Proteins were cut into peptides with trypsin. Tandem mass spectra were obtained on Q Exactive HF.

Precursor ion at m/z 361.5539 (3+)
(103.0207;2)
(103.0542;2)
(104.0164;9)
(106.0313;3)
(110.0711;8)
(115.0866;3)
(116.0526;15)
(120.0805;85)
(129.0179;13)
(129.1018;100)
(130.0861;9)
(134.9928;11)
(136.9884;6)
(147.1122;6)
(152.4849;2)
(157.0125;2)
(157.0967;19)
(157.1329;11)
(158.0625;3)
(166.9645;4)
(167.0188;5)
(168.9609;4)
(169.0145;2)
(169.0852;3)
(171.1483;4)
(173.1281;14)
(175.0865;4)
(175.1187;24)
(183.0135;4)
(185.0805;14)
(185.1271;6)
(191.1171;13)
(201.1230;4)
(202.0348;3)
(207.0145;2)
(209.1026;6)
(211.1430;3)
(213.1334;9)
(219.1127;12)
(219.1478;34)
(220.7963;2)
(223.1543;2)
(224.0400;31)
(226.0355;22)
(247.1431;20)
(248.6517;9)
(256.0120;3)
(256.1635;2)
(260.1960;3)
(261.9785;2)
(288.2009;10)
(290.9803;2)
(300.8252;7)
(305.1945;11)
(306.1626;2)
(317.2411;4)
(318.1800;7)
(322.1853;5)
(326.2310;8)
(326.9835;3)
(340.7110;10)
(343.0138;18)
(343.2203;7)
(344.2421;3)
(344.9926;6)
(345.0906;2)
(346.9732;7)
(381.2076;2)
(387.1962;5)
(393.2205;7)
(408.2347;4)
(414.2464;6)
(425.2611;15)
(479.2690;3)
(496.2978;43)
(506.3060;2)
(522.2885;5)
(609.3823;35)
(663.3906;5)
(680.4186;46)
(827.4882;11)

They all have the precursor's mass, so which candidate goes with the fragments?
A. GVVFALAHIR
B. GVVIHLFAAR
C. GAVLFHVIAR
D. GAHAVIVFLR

A, i.e. GVVFALAHIR. Totals of matched b and y ions: 14 for A, 6 for B, 1 for C and 3 for D.

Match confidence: near certain
Marked peaks: 129.1018 a2+; 120.0805 F immonium; 680.4186 y6+; 496.2978 y4+; 609.3823 y5+; 219.1478 int VF-CO; 175.1187 y1+; 247.1431 int VF; 157.0967 b2+; 425.2611 y3+; 191.1171 int FA-CO; 219.1127 int FA; 157.1329 int AL-CO; 827.4882 y7+; 305.1945 y5++; 288.2009 y2+; 340.7110 y6++; 248.6517 y4++; 213.1334 y3++; 110.0711 H immonium; 393.2205 int ALAH; 318.1800 int VFA; 209.1026 int AH; 414.2464 y7++; 185.1271 int AL; 322.1853 int LAH; 663.3906 y6-NH3+; 408.2347 y3-NH3+; 479.2690 y4-NH3+; 256.1635 b3+